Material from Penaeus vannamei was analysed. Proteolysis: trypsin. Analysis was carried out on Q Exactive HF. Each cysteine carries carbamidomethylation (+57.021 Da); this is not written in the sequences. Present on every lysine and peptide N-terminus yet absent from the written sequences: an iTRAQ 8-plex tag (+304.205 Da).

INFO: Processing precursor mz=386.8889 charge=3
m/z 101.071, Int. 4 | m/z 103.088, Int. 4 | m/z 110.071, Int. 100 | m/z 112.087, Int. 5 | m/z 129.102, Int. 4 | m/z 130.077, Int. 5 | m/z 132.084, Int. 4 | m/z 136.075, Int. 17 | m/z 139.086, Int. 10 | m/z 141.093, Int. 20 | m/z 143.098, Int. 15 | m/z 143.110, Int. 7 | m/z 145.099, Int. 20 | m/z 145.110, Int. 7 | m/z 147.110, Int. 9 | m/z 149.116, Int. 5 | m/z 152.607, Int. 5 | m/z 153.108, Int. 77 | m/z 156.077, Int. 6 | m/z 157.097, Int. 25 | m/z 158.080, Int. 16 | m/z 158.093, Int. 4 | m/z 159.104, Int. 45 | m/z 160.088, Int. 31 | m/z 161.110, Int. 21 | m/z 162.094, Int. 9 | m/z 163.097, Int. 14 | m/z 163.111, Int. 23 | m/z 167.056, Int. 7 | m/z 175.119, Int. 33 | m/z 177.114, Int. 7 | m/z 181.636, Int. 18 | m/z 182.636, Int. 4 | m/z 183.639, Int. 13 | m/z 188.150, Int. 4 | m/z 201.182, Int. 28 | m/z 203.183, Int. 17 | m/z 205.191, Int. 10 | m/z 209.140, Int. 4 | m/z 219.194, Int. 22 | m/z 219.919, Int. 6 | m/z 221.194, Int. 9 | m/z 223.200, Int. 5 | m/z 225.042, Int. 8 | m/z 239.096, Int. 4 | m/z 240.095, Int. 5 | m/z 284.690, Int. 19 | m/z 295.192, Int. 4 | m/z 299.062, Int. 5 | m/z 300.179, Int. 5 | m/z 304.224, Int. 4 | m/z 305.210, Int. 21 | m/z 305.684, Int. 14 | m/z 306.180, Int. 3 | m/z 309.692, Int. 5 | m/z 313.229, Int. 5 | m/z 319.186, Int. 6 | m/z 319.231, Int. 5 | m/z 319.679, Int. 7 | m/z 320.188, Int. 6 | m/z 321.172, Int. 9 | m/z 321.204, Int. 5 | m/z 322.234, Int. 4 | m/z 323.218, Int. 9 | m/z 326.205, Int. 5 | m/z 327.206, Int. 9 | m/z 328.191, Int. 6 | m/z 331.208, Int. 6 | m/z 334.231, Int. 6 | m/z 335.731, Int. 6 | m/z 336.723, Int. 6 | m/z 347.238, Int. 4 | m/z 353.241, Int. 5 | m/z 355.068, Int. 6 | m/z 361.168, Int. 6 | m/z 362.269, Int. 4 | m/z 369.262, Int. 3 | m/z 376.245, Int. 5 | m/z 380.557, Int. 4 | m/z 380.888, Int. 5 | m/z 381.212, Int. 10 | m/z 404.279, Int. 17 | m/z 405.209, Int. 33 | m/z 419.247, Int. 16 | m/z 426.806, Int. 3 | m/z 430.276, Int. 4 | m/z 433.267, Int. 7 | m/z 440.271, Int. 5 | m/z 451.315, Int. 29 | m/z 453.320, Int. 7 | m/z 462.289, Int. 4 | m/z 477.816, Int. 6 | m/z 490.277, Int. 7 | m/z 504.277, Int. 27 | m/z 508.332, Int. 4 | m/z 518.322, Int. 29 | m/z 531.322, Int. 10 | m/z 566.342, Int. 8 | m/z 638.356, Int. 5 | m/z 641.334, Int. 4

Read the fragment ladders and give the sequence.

The neutral mass calculated from the precursor m/z 386.8889 and charge 3+ is 1157.645 Da.

The y ladder begins at 19.018 (water plus a proton) and is read from the C-terminus:
y1 175.119: +156.101 = R
y3 405.209: +230.090 = a gap, perhaps E + T, or M + V
y4 504.277: +99.068 = V
y5 641.334: +137.057 = H
From: last y ion; to: whole peptide (MH+); difference: 517.32 = a gap, perhaps G + R, or N + V, after taking off the terminal +304.21

b ions read from the N-terminal end; the starting point is a proton (1.007):
b1 404.279: +403.272 = V with the terminal +304.21
b2 518.322: +114.043 = N

Reading, N- to C-terminus: VNHV[gap 230.090]R (unresolved stretches are given as masses).

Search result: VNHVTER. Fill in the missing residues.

- TE: calculated 230.090, observed 230.090
Total: 1157.646 Da calculated, 1157.645 Da from the precursor.

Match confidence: 95%
Interpreted peaks: 110.071 -> imm. H | 405.209 -> y3 | 175.119 -> y1 | 518.322 -> b2 | 504.277 -> y4 | 305.210 -> intact tag | 404.279 -> b1 | 419.247 -> b5-H2O++ | 381.212 -> prec-NH3+++ | 321.172 -> y5++ | 319.679 -> b3-NH3++ | 328.191 -> b3++ | 319.186 -> b3-H2O++ | 638.356 -> b3-NH3 | 112.087 -> imm. R-NH3 | 380.888 -> prec-H2O+++ | 641.334 -> y5 | 158.093 -> y1-NH3